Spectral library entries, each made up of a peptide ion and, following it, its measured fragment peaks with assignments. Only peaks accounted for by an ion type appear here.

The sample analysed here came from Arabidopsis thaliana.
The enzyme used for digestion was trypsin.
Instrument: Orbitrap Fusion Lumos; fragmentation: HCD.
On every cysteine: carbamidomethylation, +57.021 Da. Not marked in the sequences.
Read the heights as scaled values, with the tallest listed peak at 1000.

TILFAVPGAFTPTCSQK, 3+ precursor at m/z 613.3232
147.113=50 (y1)
155.082=81 (int. PG)
187.145=707 (a2)
215.140=406 (b2)
219.114=90 (int. FA)
226.119=174 (int. PGA)
233.166=87 (int. LF-CO)
261.161=156 (int. LF)
328.225=110 (b3)
332.198=261 (int. LFA)
360.672=268 (y6^2)
362.205=55 (y3)
373.188=92 (int. PGAF)
411.197=75 (y7^2)
474.237=94 (int. PGAFT)
522.237=93 (y4)
528.318=99 (b5-H2O)
546.331=80 (b5)
588.282=232 (y11-H2O^2)
597.288=230 (y11^2)
623.285=122 (y5)
627.388=86 (b6-H2O)
645.398=102 (b6)
702.326=51 (y6-H2O)
720.337=1000 (y6)
821.386=273 (y7)
870.508=82 (b9)
968.454=134 (y8)
1078.512=51 (y10-H2O)
1096.512=90 (y10)
1175.554=133 (y11-H2O)
1193.563=265 (y11)
Chance of being right: 0.99

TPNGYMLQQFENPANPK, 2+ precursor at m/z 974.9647
171.113=231 (a2)
199.108=237 (b2)
212.104=242 (int. PN)
226.156=184 (y2-H2O)
244.167=1000 (y2)
269.126=230 (int. PNG)
283.142=395 (int. NPA)
335.137=226 (int. NGY)
341.184=209 (y3-NH3)
358.210=348 (y3)
370.174=258 (b4)
397.185=106 (int. NPAN)
404.195=204 (int. QQF)
432.190=199 (int. PNGY)
505.244=443 (a5)
509.275=215 (y5-NH3)
515.229=181 (b5-H2O)
526.302=916 (y5)
533.239=285 (b5)
563.233=102 (int. PNGYM)
640.345=318 (y6)
646.273=156 (b6-H2O)
664.282=166 (b6)
759.354=128 (b7-H2O)
769.388=184 (y7)
777.366=152 (b7)
905.426=113 (b8)
916.457=322 (y8)
1027.494=157 (y9-NH3)
1044.517=271 (y9)
1155.554=219 (y10-NH3)
1172.576=304 (y10)
1285.661=333 (y11)
1416.701=268 (y12)
Chance of being right: 0.99